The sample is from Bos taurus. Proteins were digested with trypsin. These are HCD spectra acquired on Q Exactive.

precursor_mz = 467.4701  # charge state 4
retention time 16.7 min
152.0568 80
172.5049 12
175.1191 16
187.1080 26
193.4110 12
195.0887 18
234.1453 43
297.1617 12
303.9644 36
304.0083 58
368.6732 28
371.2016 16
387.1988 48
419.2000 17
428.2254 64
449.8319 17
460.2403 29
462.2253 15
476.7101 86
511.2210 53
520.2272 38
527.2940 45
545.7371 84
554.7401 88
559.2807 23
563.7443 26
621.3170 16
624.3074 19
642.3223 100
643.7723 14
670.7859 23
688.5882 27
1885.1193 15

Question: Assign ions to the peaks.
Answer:
187.1080	internal SV
195.0887	internal GH
234.1453	y2
368.6732	b6^2
371.2016	y3
387.1988	b3
419.2000	b7^2
428.2254	y4
476.7101	b8^2
511.2210	b9-18^2
520.2272	b9^2
527.2940	y5
554.7401	b10-18^2
563.7443	b10^2
621.3170	b5
624.3074	y6-18
642.3223	y6
670.7859	b12^2

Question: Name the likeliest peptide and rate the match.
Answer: RTEPHDTDSSVDVGHSK
Estimated confidence: 0.99

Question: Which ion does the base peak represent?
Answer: m/z 642.3223: y6, the last 6 residues (DVGHSK), charge 1+.

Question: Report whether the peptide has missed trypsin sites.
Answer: 1, C-terminal to R1.

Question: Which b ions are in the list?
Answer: b3, b5, b6, b7, b8, b9, b10 and b12.